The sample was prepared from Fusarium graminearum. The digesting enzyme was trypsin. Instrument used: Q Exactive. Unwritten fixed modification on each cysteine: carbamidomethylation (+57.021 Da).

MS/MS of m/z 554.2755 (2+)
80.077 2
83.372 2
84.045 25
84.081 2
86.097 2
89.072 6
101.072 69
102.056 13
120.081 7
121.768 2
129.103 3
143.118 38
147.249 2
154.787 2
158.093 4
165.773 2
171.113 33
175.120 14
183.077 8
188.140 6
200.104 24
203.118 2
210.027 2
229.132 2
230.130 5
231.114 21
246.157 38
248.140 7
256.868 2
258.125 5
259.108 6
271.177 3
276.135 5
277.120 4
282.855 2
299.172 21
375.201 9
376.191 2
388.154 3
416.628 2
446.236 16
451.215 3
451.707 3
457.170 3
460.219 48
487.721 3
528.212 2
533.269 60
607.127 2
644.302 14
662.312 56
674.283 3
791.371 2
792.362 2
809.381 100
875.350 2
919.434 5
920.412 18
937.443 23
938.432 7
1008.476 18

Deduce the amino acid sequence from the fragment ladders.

The precursor sits at m/z 554.2755 with charge 2+, so the neutral mass is 1106.536 Da.

y ladder, read from the C-terminal end, beginning with water plus a proton (19.018):
y1 175.120: +156.102 = R
y2 246.157: +71.037 = A
y3 375.201: +129.044 = E
y5 533.269: +158.068 = a gap (could be A + S, or G + T, in either order)
y7 809.381: +276.112 = a gap (could be E + F, in either order)
y8 937.443: +128.062 = Q
y9 1008.476: +71.033 = A
Step from the last y ion to MH+: 99.07 = V

b ladder (N-terminus first), start = proton (1.007):
b2 171.113: +170.106 = a gap (could be A + V, or G + L/I, in either order)
b3 299.172: +128.059 = Q
b4 446.236: +147.064 = F
b6 662.312: +216.076 = a gap (could be D + T, or E + S, in either order)

The complement of y 533.269 lies 129.05 from b 446.236: E
The complement of y 533.269 lies 87.03 from b 662.312: S
The complement of y 375.201 lies 71.04 from b 662.312: A

Spectrum assigned to VAQFESAEAR (calc. 1106.536 Da).

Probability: 0.99
Peak assignments: {"175.12": "y1", "246.16": "y2", "375.20": "y3", "533.27": "y5", "809.38": "y7", "937.44": "y8", "1008.48": "y9", "171.11": "b2", "299.17": "b3", "446.24": "b4", "662.31": "b6", "158.09": "y1-NH3", "229.13": "y2-NH3", "791.37": "y7-H2O", "792.36": "y7-NH3", "919.43": "y8-H2O", "920.41": "y8-NH3", "460.22": "y8-H2O++", "644.30": "b6-H2O", "143.12": "a2", "271.18": "a3", "200.10": "internal AQ", "248.14": "internal QF-CO", "259.11": "internal FE-H2O", "276.14": "internal QF", "277.12": "internal FE", "84.05": "imm(E-H2O)", "101.07": "imm(Q)", "102.06": "imm(E)", "120.08": "imm(F)"}